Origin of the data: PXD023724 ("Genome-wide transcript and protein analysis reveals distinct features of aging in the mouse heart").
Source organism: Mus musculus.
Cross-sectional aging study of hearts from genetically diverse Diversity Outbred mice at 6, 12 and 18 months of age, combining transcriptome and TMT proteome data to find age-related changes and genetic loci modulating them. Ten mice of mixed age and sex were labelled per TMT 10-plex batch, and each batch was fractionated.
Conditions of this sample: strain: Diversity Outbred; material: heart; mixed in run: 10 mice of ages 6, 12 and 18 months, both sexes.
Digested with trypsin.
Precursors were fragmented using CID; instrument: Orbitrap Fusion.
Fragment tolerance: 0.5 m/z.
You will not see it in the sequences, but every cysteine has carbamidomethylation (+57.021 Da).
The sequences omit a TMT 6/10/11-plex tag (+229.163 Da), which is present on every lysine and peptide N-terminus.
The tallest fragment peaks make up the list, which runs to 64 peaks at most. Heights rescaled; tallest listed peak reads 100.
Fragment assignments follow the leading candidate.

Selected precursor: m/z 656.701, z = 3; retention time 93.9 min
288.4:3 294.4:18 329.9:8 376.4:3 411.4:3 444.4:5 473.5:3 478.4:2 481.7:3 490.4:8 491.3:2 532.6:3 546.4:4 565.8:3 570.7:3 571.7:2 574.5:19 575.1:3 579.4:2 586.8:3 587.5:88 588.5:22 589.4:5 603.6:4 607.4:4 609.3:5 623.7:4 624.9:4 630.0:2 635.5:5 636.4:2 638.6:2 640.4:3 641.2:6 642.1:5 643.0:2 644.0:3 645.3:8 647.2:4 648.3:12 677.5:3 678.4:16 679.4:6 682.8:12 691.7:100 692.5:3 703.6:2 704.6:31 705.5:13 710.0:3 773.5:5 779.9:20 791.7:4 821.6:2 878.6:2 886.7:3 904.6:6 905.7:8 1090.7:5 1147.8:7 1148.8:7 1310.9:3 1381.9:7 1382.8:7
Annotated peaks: {"376.4": "y1+", "587.5": "y3+", "294.4": "y3++", "329.9": "y4++", "821.6": "y5+", "411.4": "y5++", "878.6": "y6+", "704.6": "b4+", "904.6": "b6+", "1090.7": "b8+", "1147.8": "b9+", "574.5": "b9++", "1310.9": "b10+", "1381.9": "b11+", "691.7": "b11++", "773.5": "b5-H2O+", "886.7": "b6-H2O+", "682.8": "b11-H2O++ or b11-NH3++", "588.5": "y3+ 13C", "705.5": "b4+ 13C", "1148.8": "b9+ 13C", "1382.8": "b11+ 13C"}
Leading candidate: IM(ox)TISIGEGYAPNK
Est. probability: 99%
Molecular formula: C82[13C]8H148N18[15N]2O26S
Bonds covered: 7 of 13
Protein: Plakophilin-2 (Pkp2, Q9CQ73)
Measured neutral mass: 1967.081 Da
Residues the ladder does not order: I1-I4, S5-I6, G7-E8, P12-N13